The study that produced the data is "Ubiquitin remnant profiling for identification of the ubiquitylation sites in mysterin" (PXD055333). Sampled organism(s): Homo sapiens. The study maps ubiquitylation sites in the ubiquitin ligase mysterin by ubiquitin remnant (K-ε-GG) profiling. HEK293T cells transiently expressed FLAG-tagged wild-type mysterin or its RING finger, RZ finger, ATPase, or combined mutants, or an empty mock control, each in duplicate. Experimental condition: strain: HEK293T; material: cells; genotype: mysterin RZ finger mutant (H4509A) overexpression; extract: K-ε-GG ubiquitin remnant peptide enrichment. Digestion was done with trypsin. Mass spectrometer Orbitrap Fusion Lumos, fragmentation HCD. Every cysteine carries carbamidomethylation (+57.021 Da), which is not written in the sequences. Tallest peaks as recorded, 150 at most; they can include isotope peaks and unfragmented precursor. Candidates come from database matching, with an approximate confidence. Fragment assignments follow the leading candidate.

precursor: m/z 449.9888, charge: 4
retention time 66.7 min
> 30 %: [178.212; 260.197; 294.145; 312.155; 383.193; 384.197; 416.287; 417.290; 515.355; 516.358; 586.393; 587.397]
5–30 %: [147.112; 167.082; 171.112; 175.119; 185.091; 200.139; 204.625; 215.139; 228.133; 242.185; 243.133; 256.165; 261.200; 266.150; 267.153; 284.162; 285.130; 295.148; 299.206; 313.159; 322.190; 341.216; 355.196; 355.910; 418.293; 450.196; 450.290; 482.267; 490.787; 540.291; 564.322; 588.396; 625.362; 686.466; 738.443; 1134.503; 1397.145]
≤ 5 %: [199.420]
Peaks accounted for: 175.119 [y1+], 625.362 [y4+], 738.443 [y5+], 490.787 [y7++], 228.133 [b2+], 341.216 [b3+], 482.267 [y7-NH3++], 200.139 [a2+]
Best hit: NLIEMSELEIK(gg)HAR 90%
Modifications: a diglycine remnant of ubiquitin on K11
Molecular formula: C76H129N23O25S
Explained intensity: 8%
Protein's organism: Homo sapiens
Neutral mass: 1795.926 Da
Residues whose order the peaks leave open: N1-L2, E4-E7, L8-E9, K11-A13